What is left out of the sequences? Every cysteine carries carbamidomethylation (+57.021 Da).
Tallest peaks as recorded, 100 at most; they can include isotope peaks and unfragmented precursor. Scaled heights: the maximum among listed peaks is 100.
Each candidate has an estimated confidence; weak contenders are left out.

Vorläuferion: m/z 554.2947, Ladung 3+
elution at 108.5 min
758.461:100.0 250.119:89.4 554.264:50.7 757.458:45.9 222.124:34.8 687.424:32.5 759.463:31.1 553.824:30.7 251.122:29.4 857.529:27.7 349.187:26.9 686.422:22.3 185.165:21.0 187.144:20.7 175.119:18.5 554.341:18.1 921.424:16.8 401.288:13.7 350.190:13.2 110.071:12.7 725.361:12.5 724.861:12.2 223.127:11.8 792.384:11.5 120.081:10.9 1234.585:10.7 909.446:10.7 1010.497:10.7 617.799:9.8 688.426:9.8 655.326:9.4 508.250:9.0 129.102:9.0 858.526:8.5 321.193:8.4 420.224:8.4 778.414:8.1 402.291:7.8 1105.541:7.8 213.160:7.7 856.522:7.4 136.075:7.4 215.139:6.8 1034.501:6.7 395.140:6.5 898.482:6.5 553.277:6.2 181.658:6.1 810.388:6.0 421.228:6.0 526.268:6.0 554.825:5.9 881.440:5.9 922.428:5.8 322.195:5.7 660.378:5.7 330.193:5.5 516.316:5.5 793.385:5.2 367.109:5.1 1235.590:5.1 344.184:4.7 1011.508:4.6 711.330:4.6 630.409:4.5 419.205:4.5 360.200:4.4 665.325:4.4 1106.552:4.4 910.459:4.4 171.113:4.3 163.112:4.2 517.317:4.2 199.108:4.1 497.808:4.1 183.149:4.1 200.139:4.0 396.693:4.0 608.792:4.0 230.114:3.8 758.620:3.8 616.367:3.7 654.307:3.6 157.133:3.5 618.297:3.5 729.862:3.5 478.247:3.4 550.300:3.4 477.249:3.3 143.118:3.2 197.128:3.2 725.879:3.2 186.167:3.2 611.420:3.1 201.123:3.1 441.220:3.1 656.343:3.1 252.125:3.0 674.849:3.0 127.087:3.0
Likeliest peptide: IVTIEAIEHFGFER (0.99)
Chemical formula: C77H117N19O22
Error: +0.1 ppm
Share of listed intensity explained: 19%
Measured neutral mass: 1659.862 Da
Order not shown by the fragments: I1-V2, T3-I4, G11-E13
Fragment matches:
110.071	imm. H
120.081	imm. F
175.119	y1
185.165	a2
186.167	a2 iso1
213.160	b2
396.693	y6²⁺
508.250	y4
608.792	y10-H2O²⁺
617.799	y10²⁺
618.297	y10²⁺ iso1
655.326	y5
665.325	y11-H2O²⁺
724.861	y12²⁺
725.361	y12²⁺ iso1
792.384	y6
793.385	y6 iso1
921.424	y7
922.428	y7 iso1
1034.501	y8
1105.541	y9
1106.552	y9 iso1
1234.585	y10
1235.590	y10 iso1

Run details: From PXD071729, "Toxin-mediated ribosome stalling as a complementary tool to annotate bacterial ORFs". The sample derives from Mycobacterium tuberculosis H37Rv. Proteolysis was carried out with trypsin. Tandem mass spectra were obtained on Orbitrap Eclipse.